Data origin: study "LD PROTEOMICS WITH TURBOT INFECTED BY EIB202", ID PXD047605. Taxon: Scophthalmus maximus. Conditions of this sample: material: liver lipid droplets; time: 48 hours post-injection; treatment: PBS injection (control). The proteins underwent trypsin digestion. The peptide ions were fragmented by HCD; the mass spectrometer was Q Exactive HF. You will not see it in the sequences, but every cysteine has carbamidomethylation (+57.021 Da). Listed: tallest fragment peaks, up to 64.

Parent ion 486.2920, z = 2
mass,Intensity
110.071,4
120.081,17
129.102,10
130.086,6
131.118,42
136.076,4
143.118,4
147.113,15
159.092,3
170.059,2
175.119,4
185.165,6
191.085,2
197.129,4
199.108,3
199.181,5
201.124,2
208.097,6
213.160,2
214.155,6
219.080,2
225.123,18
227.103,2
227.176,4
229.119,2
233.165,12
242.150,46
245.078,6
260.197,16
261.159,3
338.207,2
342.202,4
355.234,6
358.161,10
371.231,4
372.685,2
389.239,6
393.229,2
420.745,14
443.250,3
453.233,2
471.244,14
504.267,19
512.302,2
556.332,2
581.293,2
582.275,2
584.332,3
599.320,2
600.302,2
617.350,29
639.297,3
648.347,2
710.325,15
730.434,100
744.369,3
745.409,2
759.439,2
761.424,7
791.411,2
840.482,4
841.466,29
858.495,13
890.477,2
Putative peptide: LQLIDELK - firm
Formula: C44H78N10O14
Calculated mass: 970.5699 Da
Error: -0.5 ppm
Share of listed intensity explained: 68%
Cleavages seen: 7 of 7
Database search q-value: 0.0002
Neutral mass: 970.569 Da
Order taken from the database: none
Matched peaks: 129.102 y1-H2O, 130.086 y1-NH3, 147.113 y1, 199.181 internal LI-CO, 201.124 internal ID-CO, 214.155 a2, 225.123 b2-NH3, 227.176 internal LI, 229.119 internal ID, 242.150 b2, 245.078 internal DE, 260.197 y2, 338.207 b3-NH3, 342.202 internal LID, 355.234 b3, 358.161 internal IDE, 371.231 y3-H2O, 389.239 y3, 420.745 y7-H2O^2, 471.244 internal LIDE, 504.267 y4, 617.350 y5, 730.434 y6, 840.482 y7-H2O, 841.466 y7-NH3, 858.495 y7